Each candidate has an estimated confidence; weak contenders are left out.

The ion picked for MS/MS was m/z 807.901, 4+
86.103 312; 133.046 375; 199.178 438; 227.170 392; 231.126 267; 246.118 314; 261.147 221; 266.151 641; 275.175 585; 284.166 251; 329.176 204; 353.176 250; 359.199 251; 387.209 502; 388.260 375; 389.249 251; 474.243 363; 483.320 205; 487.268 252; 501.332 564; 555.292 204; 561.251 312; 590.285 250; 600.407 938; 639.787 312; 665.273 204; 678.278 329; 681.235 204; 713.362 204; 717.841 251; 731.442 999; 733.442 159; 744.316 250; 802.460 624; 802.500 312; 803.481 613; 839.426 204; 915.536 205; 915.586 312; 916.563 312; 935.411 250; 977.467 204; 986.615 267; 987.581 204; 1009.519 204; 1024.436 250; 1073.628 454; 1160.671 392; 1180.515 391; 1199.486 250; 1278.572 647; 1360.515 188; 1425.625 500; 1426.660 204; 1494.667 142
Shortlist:
  ILC[Carbamidomethyl]QDNPSHNVFC[Carbamidomethyl]SPVSISSALAMVLLGAK (90%)
Modifications: carbamidomethylation on C3 and carbamidomethylation on C13 | Intensity explained: 38% | Bond coverage: 12 of 29 | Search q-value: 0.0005 | From protein: Serpin B9 (SERPINB9, P50453) | Protein's organism: Homo sapiens
Annotation:
a2 199.178
y3 275.175
b3 387.209
y4 388.260
y5 501.332
y6 600.407
b11^2 639.787
y7 731.442
y8 802.500
y9 915.586
y10 986.615
y11 1073.628
y12 1160.671
b11 1278.572

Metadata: The sample analysed here came from Homo sapiens. Experimental condition: strain: 201B7 induced pluripotent stem cell line (passage 32); material: cell lysate tryptic digest. Digestion: trypsin. Spectra from TripleTOF 5600.